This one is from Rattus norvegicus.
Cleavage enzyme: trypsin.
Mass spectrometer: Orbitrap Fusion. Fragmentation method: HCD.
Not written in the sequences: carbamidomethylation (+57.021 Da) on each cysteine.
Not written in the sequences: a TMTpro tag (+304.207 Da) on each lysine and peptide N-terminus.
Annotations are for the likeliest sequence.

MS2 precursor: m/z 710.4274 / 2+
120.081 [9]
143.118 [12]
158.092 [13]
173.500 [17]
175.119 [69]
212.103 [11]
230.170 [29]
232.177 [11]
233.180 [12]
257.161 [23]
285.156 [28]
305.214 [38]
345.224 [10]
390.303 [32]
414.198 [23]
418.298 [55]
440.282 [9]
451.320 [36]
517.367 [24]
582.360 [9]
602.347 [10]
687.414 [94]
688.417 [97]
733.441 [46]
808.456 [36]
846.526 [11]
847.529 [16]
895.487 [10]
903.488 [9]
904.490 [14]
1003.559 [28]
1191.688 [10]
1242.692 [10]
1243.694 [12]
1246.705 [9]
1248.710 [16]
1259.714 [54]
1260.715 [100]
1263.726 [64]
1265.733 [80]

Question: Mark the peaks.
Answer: y1-NH3 = 158.092, y1 = 175.119, y2-NH3 = 257.161, whole tag = 305.214, y3 = 345.224, a1 = 390.303, b1 = 418.298, b2 = 517.367, y6 = 687.414, b4 = 733.441, b5 = 846.526, y8 = 903.488

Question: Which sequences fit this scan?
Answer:
- LVTDIQTAVR [0.99]

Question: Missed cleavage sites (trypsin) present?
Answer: No, none.

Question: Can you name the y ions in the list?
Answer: y1, y3, y6 and y8.

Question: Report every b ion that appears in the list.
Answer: b1, b2, b4 and b5.

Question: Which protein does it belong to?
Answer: Prosaposin (Psap, P10960), residues 203 to 212.